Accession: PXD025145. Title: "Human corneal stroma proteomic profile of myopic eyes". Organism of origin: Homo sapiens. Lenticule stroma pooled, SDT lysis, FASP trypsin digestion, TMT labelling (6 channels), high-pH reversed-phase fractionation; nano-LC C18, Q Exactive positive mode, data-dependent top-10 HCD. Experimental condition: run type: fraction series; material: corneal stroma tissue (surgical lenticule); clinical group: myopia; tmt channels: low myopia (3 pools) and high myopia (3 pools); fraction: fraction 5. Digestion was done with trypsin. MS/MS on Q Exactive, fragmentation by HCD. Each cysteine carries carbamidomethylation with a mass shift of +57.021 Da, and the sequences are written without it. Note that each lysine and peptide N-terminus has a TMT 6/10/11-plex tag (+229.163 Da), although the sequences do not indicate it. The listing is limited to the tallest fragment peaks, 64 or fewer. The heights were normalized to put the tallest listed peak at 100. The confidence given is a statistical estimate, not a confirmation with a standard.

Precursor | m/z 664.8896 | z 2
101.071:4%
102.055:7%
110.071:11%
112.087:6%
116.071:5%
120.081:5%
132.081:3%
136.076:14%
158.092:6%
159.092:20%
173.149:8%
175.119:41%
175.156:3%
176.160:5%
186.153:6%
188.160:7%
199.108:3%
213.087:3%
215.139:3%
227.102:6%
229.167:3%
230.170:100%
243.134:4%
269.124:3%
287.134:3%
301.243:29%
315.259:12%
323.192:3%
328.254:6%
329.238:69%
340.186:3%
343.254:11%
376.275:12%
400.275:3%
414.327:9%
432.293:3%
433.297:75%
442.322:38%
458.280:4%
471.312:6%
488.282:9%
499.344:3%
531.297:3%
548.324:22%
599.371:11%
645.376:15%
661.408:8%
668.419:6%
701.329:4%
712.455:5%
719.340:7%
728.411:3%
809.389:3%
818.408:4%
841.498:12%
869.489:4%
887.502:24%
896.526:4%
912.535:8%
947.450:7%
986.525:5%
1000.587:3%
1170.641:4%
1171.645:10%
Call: IQQLEALQ[+0.9840]R
Assignment confidence: 99%
PTMs: deamidation on Q8
Elemental formula: C55[13C]4H102N15[15N]O18
Theoretical neutral mass: 1327.7663 Da
Mass error: -1.2 ppm
Bonds covered: 7 of 8
Taxon: Homo sapiens
Observed mass: 1327.765 Da
Stretches of unproven order: L7-Q8
Peaks accounted for: {"imm. Q": 101.071, "imm. E": 102.055, "imm. R-NH3": 112.087, "y1-NH3+": 158.092, "y1+": 175.119, "whole tag": 230.170, "y2-NH3+": 287.134, "a1+": 315.259, "b1+": 343.254, "b2+": 471.312, "y4+": 488.282, "b3+": 599.371, "b4+": 712.455, "b5+": 841.498, "b6+": 912.535, "y8+": 986.525}